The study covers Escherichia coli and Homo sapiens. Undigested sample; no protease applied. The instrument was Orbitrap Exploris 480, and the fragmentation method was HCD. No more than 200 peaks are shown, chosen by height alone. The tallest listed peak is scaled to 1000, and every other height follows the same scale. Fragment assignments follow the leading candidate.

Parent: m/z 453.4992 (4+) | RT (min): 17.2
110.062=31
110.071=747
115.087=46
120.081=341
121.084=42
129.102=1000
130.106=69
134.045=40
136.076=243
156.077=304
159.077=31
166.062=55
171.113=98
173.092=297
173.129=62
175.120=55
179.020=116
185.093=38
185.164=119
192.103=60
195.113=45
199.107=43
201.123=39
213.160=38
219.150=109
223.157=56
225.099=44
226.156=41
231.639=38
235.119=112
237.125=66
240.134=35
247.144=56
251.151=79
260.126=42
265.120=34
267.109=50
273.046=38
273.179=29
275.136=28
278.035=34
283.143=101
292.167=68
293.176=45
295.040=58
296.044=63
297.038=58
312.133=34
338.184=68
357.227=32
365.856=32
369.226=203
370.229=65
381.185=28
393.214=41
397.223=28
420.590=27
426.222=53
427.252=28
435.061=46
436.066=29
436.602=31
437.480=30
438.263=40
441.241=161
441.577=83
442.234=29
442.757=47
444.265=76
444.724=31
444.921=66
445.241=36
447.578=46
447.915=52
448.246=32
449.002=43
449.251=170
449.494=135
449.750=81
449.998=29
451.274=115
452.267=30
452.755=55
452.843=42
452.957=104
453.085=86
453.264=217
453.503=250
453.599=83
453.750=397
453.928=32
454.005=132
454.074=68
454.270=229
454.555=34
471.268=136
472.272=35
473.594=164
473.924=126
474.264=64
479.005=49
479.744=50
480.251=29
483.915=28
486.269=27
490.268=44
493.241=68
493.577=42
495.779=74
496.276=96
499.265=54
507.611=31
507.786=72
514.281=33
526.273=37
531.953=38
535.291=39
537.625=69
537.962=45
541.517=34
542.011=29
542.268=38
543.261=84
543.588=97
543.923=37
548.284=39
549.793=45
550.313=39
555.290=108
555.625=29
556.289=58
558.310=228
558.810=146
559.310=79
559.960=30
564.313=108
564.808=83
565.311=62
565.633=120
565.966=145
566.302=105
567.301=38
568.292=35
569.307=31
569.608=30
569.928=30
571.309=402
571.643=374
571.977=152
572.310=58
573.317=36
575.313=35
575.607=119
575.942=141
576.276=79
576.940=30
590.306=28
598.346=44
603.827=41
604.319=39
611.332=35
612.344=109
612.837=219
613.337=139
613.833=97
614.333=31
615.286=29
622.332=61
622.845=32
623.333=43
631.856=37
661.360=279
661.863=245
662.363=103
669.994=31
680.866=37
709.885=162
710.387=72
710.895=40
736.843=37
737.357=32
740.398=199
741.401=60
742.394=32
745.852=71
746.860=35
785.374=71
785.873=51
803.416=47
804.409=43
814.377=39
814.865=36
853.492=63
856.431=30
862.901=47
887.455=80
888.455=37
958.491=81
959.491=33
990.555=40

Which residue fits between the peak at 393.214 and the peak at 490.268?
The residue mass of proline (P) is 97.053, which matches the gap of 97.054.

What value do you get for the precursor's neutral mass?
Computed: 1809.968 Da. Method: (m/z − 1.00728) × 4.

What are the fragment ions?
[(110.071, "immonium H"), (136.076, "immonium Y"), (237.125, "b4-NH3²⁺"), (275.136, "b2-NH3"), (292.167, "b2"), (369.226, "y3"), (370.229, "y3 13C"), (393.214, "b3"), (427.252, "y8²⁺"), (441.241, "y12³⁺"), (441.577, "y12³⁺ 13C"), (449.002, "prec-H2O⁴⁺"), (473.594, "y13³⁺"), (473.924, "y13³⁺ 13C"), (479.744, "b8²⁺"), (480.251, "b8²⁺ 13C"), (490.268, "b4"), (495.779, "y9²⁺"), (555.290, "y5"), (556.289, "y5 13C"), (564.313, "y10²⁺"), (569.307, "b5-H2O"), (603.827, "y11-H2O²⁺"), (604.319, "y11-NH3²⁺"), (612.837, "y11²⁺"), (613.337, "y11²⁺ 13C"), (613.833, "y11²⁺ 13C2"), (614.333, "y11²⁺ 13C3"), (661.360, "y12²⁺"), (661.863, "y12²⁺ 13C"), (662.363, "y12²⁺ 13C2"), (709.885, "y13²⁺"), (710.387, "y13²⁺ 13C"), (710.895, "y13²⁺ 13C2"), (740.398, "y7"), (741.401, "y7 13C"), (803.416, "b7-H2O"), (804.409, "b7-NH3"), (853.492, "y8"), (958.491, "b8"), (959.491, "b8 13C"), (990.555, "y9")]

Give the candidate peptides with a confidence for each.
KYTPPPHHIGKGEPRP
Confidence: 99%